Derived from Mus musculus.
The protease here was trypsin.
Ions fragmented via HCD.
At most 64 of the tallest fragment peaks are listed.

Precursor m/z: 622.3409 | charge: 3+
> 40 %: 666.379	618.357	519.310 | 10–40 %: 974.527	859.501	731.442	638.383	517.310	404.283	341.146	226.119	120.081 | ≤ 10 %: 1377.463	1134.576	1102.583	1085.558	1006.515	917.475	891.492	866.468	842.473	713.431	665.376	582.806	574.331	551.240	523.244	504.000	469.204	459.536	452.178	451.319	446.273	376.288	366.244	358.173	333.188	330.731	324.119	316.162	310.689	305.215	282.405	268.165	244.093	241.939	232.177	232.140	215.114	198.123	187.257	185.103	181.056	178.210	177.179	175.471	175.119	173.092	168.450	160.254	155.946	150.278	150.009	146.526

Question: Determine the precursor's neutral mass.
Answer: Mass (neutral) 1864.001 Da, computed as (m/z − 1.00728) × 3.

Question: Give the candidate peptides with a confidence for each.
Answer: [TMTpro]-VDFPQDQLATLTGR, 95%

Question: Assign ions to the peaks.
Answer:
y1 +R 175.119
y2 +G 232.140
y3 +T 333.188
y4 +L 446.273
y6 +AT 618.357
y7 +L 731.442
y8 +Q 859.501
y9 +D 974.527
y10 +Q 1102.583
b1 +[TMTpro]-V 404.283
b2 +D 519.310
b3 +F 666.379
b5 +PQ 891.492
b6 +D 1006.515
b7 +Q 1134.576
y2-NH3 215.114
y3-NH3 316.162
y7-H2O 713.431
y8-NH3 842.473
y10-NH3 1085.558
a1 376.288
a3 638.383
int(AT) 173.092
int(PQ-CO) 198.123
int(PQ) 226.119
int(QD) 244.093
int(PQD) 341.146
int(PQDQ) 469.204
imm F 120.081
whole tag 305.215

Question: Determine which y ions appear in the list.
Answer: y1, y2, y3, y4, y6, y7, y8, y9 and y10.

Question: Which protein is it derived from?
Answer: Malate dehydrogenase, mitochondrial (Mdh2, P08249), residues 216 to 229.